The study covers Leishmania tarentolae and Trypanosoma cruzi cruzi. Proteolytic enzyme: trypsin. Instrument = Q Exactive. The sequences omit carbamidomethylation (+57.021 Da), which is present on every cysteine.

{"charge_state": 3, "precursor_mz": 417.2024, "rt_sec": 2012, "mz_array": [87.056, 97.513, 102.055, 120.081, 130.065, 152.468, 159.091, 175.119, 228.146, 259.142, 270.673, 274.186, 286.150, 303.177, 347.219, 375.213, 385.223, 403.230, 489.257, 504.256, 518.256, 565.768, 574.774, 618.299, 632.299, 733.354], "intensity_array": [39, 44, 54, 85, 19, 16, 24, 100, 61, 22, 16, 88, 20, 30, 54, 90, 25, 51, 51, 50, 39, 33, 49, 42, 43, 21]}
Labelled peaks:
175.119 → y1 +R
274.186 → y2 +V
403.230 → y3 +E
518.256 → y4 +D
632.299 → y5 +N
228.146 → b2 +RA
375.213 → b3 +F
504.256 → b4 +E
618.299 → b5 +N
385.223 → y3-18
347.219 → a3
87.056 → immonium N
102.055 → immonium E
120.081 → immonium F
Candidate: RAFENNDEVR - high, 99%
Mods: none
Molecular formula: C51H80N18O19
Monoisotopic mass: 1248.5847 Da
Precursor error: +0.5 ppm
Share of listed intensity explained: 70%
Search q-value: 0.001
Protein match: Uncharacterized protein (C3747_22g1705c, A0A2V2WK95)
Location: 37-46
Observed mass: 1248.585 Da